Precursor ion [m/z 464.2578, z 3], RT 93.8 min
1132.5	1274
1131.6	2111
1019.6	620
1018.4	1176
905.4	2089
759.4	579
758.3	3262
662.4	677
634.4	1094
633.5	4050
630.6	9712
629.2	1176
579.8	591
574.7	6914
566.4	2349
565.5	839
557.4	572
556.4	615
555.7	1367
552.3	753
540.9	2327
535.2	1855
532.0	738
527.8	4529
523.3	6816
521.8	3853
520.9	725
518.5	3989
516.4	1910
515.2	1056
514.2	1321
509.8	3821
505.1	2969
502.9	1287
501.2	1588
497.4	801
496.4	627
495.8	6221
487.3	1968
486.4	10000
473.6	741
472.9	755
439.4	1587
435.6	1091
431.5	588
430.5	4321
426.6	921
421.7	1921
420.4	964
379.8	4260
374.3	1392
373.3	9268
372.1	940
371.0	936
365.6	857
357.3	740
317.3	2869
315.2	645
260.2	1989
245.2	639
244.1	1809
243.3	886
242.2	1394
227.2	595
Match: DQKAADEFLLKL
Confidence: high, 99%
Close rivals: -
Modified residues: none; Chemical formula: C63H103N15O20; Calculated monoisotopic mass: 1389.7504 Da; Precursor error: +0.9 ppm; Explained intensity: 57%; Cleavages seen: 9 of 11; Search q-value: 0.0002; Protein match: Enolase 1-1 (eno101, P40370); Protein positions: 86-97; Protein's organism: Schizosaccharomyces pombe; Order not fixed by the main ion series: D1-Q2
Peaks accounted for: 227.2 is b2-NH3, 242.2 is y2-H2O, 244.1 is b2, 260.2 is y2, 315.2 is b6++, 317.3 is y5++, 372.1 is b3, 373.3 is y3, 374.3 is y3 13C, 379.8 is b7++, 439.4 is y7++, 486.4 is y4, 487.3 is y4 13C, 496.4 is b5-H2O, 509.8 is b9++, 514.2 is b5, 565.5 is y10-H2O++, 566.4 is b10++, 574.7 is y10++, 629.2 is b6, 630.6 is b11++, 633.5 is y5, 634.4 is y5 13C, 758.3 is b7, 759.4 is b7 13C, 905.4 is b8, 1018.4 is b9, 1131.6 is b10, 1132.5 is b10 13C

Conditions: The sample was taken from Schizosaccharomyces pombe OY26. Experimental condition: strain: oy26; material: whole cell lysate; extract: in-gel digest with AspN. Peptides were generated by digestion with Asp-N. MS2 spectra: CID, acquired on LTQ Orbitrap Elite. Low-resolution MS/MS; allow 0.5 m/z on fragment masses.